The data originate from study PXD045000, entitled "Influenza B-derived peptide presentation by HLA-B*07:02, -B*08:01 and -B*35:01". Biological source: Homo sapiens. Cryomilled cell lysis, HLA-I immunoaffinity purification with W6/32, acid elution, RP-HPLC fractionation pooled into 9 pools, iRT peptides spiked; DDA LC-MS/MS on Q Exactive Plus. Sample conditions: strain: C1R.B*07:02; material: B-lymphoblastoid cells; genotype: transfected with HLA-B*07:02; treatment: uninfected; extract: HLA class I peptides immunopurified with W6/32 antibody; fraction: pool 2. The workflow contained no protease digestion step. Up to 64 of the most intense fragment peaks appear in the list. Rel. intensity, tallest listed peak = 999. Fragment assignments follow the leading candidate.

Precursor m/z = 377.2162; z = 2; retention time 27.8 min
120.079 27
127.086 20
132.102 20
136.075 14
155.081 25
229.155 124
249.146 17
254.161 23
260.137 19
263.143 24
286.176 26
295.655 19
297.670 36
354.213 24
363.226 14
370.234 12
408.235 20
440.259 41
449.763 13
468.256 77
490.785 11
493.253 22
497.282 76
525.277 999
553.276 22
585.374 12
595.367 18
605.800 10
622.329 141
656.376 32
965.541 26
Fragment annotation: 127.086 (int(GP-CO)); 132.102 (y1); 155.081 (int(GP)); 229.155 (y2); 263.143 (b6++); 286.176 (y3); 354.213 (b4); 440.259 (a5); 468.256 (b5); 497.282 (a6); 525.277 (b6); 622.329 (b7)
Match: KPAGNGPL, 98%
PTMs: none | Monoisotopic mass: 752.4181 Da | Mass error: -0.3 ppm | Share of listed intensity explained: 81% | Bonds covered: 4 of 7 | From protein: Heat shock factor protein 5 (HSF5, Q4G112) | Precursor neutral mass: 752.418 Da